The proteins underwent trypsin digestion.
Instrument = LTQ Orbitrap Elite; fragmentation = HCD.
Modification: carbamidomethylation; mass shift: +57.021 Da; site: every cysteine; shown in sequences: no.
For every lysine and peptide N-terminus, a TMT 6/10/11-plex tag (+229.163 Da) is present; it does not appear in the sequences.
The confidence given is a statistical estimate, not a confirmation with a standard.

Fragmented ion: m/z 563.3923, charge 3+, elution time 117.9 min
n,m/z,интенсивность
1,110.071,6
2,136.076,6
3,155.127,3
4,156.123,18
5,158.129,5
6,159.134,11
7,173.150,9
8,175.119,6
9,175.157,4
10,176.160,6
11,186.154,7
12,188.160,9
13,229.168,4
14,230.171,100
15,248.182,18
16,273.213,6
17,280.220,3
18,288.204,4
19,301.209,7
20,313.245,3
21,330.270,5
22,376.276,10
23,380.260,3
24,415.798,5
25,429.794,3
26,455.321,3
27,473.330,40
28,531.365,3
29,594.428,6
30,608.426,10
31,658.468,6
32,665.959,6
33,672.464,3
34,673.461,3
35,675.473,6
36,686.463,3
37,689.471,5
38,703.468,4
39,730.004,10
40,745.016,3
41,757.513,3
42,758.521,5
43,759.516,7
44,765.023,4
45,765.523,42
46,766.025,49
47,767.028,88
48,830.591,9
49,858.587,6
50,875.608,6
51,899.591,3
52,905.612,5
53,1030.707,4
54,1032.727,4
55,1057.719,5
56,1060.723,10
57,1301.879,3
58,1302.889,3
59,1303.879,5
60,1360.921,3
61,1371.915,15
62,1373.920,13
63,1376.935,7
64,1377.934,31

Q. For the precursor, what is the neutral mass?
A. 1687.155 Da, where the mass equals 3 times (m/z − 1.00728).

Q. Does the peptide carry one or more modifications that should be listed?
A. The answer is no.

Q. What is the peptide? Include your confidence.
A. AKTVKPK
Estimated probability: 0.98

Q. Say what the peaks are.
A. intact tag = 230.171; y2 = 473.330; b5²⁺ = 608.426; y1 = 376.276; y3 = 830.591; b1 = 301.209; b3 = 759.516; a1 = 273.213; b4 = 858.587; b2 = 658.468; y3²⁺ = 415.798; y5 = 1030.707; y2-H2O = 455.321; b4²⁺ = 429.794; b3²⁺ = 380.260